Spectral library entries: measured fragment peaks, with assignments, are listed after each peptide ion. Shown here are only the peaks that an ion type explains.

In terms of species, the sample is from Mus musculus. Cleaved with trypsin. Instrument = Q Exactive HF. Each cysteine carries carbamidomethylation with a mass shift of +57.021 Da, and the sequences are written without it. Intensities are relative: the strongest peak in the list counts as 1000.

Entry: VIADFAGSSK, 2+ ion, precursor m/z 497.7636
-----
mz[120.081]=157 [F immonium]
mz[129.102]=161 [y1-H2O]
mz[147.113]=38 [y1]
mz[157.134]=27 [int. IA-CO]
mz[185.128]=34 [int. IA]
mz[185.165]=1000 [a2]
mz[213.160]=264 [b2]
mz[216.098]=26 [int. AGS]
mz[234.145]=29 [y2]
mz[321.177]=41 [y3]
mz[334.139]=33 [int. ADF]
mz[378.197]=114 [y4]
mz[449.235]=96 [y5]
mz[596.305]=168 [y6]
mz[711.328]=171 [y7]
mz[764.355]=80 [y8-H2O]
mz[782.367]=694 [y8]
mz[895.449]=115 [y9]
-----
Probability: 0.99

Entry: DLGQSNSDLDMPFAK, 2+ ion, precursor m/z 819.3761
-----
mz[101.071]=291 [Q immonium]
mz[120.081]=196 [F immonium]
mz[129.102]=350 [y1-H2O]
mz[130.086]=309 [y1-NH3]
mz[147.113]=534 [y1]
mz[200.139]=98 [y2-H2O]
mz[201.123]=763 [a2]
mz[218.150]=602 [y2]
mz[229.118]=632 [b2]
mz[414.197]=102 [b4]
mz[462.271]=1000 [y4]
mz[593.310]=317 [y5]
mz[708.336]=271 [y6]
mz[821.419]=173 [y7]
mz[1023.476]=206 [y9]
mz[1224.553]=539 [y11]
-----
Probability: 0.99